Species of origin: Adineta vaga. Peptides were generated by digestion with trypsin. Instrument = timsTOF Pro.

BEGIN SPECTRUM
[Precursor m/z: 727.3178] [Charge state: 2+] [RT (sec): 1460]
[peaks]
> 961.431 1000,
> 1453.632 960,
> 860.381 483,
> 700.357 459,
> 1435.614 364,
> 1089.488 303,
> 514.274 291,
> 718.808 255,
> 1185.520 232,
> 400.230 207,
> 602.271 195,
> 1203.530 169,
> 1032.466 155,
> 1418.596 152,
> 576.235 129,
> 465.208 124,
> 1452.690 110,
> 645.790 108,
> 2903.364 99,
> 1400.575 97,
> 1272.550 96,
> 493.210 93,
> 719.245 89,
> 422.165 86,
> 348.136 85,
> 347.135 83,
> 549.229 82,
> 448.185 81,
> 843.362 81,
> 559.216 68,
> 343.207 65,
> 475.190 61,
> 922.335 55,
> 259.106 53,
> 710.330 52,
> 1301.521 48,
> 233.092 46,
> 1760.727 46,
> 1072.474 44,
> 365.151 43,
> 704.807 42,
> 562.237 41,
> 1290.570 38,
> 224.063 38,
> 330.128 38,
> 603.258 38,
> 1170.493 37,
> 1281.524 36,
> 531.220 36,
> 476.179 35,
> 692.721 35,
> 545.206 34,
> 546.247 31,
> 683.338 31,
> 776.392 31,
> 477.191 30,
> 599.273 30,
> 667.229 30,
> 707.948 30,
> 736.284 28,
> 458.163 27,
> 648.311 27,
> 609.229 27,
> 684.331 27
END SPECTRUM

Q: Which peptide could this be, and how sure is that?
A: YSNGATC[Carbamidomethyl]WNGPAR
Certainty: confident, 99%

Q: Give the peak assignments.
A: b2-H2O (233.092); y3 (343.207); b3-H2O (347.135); b3 (365.151); y4 (400.230); b4 (422.165); a5 (465.208); b5-H2O (475.190); b5-NH3 (476.179); b5 (493.210); y5 (514.274); b6-H2O (576.235); y11²⁺ (602.271); y12²⁺ (645.790); y6-NH3 (683.338); y6 (700.357); parent-NH3²⁺ (718.808); b7-H2O (736.284); y7-NH3 (843.362); y7 (860.381); b8-H2O (922.335); y8 (961.431); y9 (1032.466); y10-NH3 (1072.474); y10 (1089.488); y11-H2O (1185.520); y11 (1203.530); y12-H2O (1272.550); y12 (1290.570); parent (1453.632)

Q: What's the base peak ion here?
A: m/z: 961.431 | Ion: y8 | Description: the last 8 residues (TCWNGPAR), charge 1+

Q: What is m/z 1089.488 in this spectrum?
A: m/z: 1089.488 | Ion: y10 | Description: the last 10 residues (GATCWNGPAR), charge 1+

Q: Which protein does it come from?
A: Glucosidase 2 subunit beta (EDS130_LOCUS15696, A0A814I0T0, Adineta ricciae), residues 472 to 484 (not unique: other genes encoding it, 1).

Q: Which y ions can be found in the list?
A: y3, y4, y5, y6, y7, y8, y9, y10, y11 and y12.